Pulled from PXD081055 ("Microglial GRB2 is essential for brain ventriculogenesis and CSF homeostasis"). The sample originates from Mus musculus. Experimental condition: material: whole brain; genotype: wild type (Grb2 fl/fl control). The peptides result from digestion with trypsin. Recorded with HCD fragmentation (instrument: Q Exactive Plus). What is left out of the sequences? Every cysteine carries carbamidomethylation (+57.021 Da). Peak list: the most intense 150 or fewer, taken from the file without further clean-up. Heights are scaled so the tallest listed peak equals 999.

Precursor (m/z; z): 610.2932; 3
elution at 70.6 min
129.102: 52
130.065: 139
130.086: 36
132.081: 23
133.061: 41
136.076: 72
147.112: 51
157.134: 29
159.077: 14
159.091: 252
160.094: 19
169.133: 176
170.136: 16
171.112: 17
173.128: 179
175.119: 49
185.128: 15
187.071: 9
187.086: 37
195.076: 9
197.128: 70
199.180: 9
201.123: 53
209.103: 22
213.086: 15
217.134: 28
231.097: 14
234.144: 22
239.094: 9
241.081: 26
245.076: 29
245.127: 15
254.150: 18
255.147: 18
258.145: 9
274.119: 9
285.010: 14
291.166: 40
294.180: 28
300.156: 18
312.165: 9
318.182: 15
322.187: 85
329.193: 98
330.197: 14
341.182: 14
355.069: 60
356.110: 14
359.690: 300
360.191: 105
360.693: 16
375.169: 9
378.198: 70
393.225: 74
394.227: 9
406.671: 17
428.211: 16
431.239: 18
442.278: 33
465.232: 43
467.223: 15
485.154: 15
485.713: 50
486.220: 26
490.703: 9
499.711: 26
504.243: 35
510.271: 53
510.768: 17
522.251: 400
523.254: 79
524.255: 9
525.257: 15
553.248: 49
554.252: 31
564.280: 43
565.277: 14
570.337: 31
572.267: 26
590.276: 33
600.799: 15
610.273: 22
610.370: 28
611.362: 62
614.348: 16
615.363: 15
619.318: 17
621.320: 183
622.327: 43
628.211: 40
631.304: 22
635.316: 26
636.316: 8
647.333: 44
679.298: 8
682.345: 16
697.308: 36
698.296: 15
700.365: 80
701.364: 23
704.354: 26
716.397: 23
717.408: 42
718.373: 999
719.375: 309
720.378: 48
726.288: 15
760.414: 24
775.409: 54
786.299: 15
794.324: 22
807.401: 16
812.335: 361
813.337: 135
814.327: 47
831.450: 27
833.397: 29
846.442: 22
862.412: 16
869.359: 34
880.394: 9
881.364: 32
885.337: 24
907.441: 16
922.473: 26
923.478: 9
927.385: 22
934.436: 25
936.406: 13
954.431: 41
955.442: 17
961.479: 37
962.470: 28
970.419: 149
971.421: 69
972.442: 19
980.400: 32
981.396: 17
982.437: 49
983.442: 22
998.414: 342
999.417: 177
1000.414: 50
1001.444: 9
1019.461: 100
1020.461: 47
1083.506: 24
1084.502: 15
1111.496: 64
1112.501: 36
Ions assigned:
y1-H2O	129.102
y1-NH3	130.086
y1	147.112
a2	157.134
W immonium	159.091
W immonium isotope	160.094
internal PV-CO	169.133
internal PV-CO isotope	170.136
b2	185.128
internal PV	197.128
internal AH	209.103
y2	234.144
internal PVG	254.150
y3	291.166
b3	322.187
internal PVGS	341.182
y8²⁺	359.690
y8²⁺ isotope	360.191
y8²⁺ 2nd isotope	360.693
y4	378.198
b4	393.225
b4 isotope	394.227
b8²⁺	406.671
internal PVGSS	428.211
y5	465.232
b9-H2O²⁺	490.703
b9²⁺	499.711
y6-H2O	504.243
y6	522.251
y6 isotope	523.254
y6 2nd isotope	524.255
y7	621.320
y7 isotope	622.327
b7-H2O	679.298
b7	697.308
y8-H2O	700.365
y8-H2O isotope	701.364
y8	718.373
y8 isotope	719.375
y8 2nd isotope	720.378
b8-H2O	794.324
b8	812.335
b8 isotope	813.337
y9	831.450
a9	970.419
a9 isotope	971.421
b9-H2O	980.400
b9-H2O isotope	981.396
b9	998.414
b9 isotope	999.417
b9 2nd isotope	1000.414
a10	1083.506
a10 isotope	1084.502
b10	1111.496
b10 isotope	1112.501
Plausible peptides:
#1 LAHACGSDWIPVGSSGSK: high, 99%
Molecular formula: C78H121N23O26S; Error: +0.2 ppm; Bond coverage: 14 of 17; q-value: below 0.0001; From protein: Neurochondrin (Ncdn, Q9Z0E0); Location: 288-305; Organism: Mus musculus; Measured neutral mass: 1827.858 Da